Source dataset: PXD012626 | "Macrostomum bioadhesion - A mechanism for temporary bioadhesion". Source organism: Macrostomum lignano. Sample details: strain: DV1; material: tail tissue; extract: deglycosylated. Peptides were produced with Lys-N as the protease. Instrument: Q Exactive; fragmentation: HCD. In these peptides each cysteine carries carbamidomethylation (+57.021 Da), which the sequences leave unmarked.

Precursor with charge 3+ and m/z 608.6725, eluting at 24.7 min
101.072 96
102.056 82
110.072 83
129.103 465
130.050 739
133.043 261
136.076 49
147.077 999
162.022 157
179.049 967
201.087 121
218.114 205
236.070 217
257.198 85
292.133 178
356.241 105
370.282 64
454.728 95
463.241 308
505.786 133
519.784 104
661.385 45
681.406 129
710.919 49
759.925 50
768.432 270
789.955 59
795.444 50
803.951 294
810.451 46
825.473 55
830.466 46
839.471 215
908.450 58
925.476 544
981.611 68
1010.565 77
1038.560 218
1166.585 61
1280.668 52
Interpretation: KKLGPPTQRLDSVDAAQ (good)
PTMs: none | Monoisotopic mass: 1822.9901 Da | Precursor error: +3.0 ppm | Share of listed intensity explained: 48% | Cleavages seen: 7 of 16 | Neutral mass: 1822.996 Da
Matched peaks: 147.077 -> y1; 218.114 -> y2; 257.198 -> b2; 129.103 -> b2^2; 370.282 -> b3; 661.385 -> b12^2; 710.919 -> b13^2; 768.432 -> b14^2; 803.951 -> b15^2; 839.471 -> b16^2; 130.050 -> y1-NH3; 201.087 -> y2-NH3; 759.925 -> b14-NH3^2; 795.444 -> b15-NH3^2; 830.466 -> b16-H2O^2; 101.072 -> imm(Q)